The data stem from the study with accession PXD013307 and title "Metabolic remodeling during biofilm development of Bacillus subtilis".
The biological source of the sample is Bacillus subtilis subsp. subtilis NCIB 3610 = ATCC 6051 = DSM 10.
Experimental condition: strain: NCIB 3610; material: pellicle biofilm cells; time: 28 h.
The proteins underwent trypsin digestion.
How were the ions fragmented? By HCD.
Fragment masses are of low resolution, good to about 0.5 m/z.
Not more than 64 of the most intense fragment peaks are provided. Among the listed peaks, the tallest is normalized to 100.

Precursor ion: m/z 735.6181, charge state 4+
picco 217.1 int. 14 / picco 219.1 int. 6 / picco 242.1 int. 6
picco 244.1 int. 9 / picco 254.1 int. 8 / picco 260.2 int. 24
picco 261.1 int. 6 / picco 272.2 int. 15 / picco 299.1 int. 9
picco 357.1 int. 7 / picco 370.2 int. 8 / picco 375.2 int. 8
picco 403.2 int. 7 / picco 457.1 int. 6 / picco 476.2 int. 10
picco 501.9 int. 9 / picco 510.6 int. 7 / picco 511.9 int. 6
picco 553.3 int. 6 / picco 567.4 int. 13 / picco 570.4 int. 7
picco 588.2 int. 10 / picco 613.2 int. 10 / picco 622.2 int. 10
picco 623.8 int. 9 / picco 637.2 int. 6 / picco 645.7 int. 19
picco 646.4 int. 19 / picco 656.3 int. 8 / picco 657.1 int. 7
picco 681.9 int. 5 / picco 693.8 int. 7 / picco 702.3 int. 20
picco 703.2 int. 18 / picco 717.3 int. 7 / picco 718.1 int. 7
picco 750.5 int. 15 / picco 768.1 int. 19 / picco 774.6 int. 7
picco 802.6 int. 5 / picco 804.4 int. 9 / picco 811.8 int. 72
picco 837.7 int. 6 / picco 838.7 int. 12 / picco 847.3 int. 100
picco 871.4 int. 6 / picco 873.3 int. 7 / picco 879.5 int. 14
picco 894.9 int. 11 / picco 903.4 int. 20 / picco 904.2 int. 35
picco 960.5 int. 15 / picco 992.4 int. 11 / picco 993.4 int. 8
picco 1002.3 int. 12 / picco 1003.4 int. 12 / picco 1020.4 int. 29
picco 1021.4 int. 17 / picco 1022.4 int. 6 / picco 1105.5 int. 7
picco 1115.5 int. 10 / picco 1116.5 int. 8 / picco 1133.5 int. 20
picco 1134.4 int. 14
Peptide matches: {"IGAQSMSESEIIASMLGQ(+0.98)LIEHHTDLK": "likely, 65%", "IGAQSMSESEIIASMLGQLIEHHTDLK at M+1": "unlikely, 5%", "none of these": "unlikely, 30%"}
A deamidated peptide is hard to tell from a heavier isotope of the unmodified one.
Observed mass: 2938.443 Da
Annotated peaks, taking the likeliest candidate:
242.1	b3
260.2	y2
370.2	b4
375.2	y3
457.1	b5
476.2	y4
553.3	y9(2+)
570.4	b6-H2O
588.2	b6
613.2	y5
646.4	y11(2+)
750.5	y6
804.4	b8
811.8	y14(2+)
847.3	y15(2+)
873.3	b9-H2O
879.5	y7
904.2	y16(2+)
960.5	y17(2+)
992.4	y8
993.4	y8 M+1
1020.4	b10
1021.4	b10 M+1
1115.5	b11-H2O
1133.5	b11
1134.4	b11 M+1